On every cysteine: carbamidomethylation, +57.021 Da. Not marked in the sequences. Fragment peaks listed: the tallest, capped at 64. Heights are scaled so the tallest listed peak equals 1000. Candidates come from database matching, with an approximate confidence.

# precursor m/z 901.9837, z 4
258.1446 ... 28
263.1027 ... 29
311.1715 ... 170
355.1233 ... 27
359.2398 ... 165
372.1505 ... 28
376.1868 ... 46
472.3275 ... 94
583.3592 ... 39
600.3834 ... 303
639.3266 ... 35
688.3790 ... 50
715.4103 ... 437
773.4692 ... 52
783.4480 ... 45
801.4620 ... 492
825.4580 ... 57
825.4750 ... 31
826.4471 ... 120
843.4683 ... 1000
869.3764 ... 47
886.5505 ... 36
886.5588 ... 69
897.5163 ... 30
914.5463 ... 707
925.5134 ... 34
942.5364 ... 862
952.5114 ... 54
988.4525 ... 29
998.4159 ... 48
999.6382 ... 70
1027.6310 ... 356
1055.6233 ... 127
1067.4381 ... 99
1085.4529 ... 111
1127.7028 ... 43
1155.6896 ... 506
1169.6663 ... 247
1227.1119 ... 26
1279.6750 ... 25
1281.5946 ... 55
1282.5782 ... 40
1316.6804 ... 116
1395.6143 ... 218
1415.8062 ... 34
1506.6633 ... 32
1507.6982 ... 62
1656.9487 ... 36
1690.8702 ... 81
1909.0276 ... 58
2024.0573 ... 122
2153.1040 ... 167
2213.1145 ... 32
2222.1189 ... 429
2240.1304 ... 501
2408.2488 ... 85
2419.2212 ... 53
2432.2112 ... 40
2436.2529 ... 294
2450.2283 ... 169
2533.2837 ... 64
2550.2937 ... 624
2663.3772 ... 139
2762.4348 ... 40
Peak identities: 359.2398: y3 +IAR; 472.3275: y4 +I; 600.3834: y5 +Q; 715.4103: y6 +D; 843.4683: y7 +Q; 942.5364: y8 +V; 1055.6233: y9 +I; 1169.6663: y10 +N; 2450.2283: y22; 688.3790: b6; 801.4620: b7 +L; 914.5463: b8 +I; 1027.6310: b9 +I; 1155.6896: b10 +Q; 1415.8062: b12 +PY; 1656.9487: b15 +GAL; 1909.0276: b17 +HD; 2024.0573: b18 +D; 2153.1040: b19 +E; 2240.1304: b20 +S; 2436.2529: b22 +PV; 2550.2937: b23 +N; 2663.3772: b24 +I; 2762.4348: b25 +V; 583.3592: y5-NH3; 825.4580: y7-H2O; 826.4471: y7-NH3; 925.5134: y8-NH3; 2432.2112: y22-H2O; 783.4480: b7-H2O; 2222.1189: b20-H2O; 2419.2212: b22-NH3; 2533.2837: b23-NH3; 773.4692: a7; 886.5505: a8; 999.6382: a9; 2408.2488: a22; 311.1715: int(PVN); 372.1505: int(QDQ); 639.3266: int(PYGALH)
Possible identities:
1. SRLPFSLIIQPYGALHDDESPVNIVQDQIIAR, 0.99
Molecular formula: C162H258N44O49
Theoretical neutral mass: 3603.9049 Da
Bond coverage: 19 of 31
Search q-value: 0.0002
Order not shown by the fragments: S1-S6, P11-Y12, G13-L15, H16-D17, P21-V22, I30-R32

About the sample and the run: Sampled organism(s): Verticillium dahliae JR2. Digestion: trypsin. The spectra were recorded on Q Exactive HF. The peak lists were processed by MaxQuant, which moves fragments of known charge to their 1+ m/z.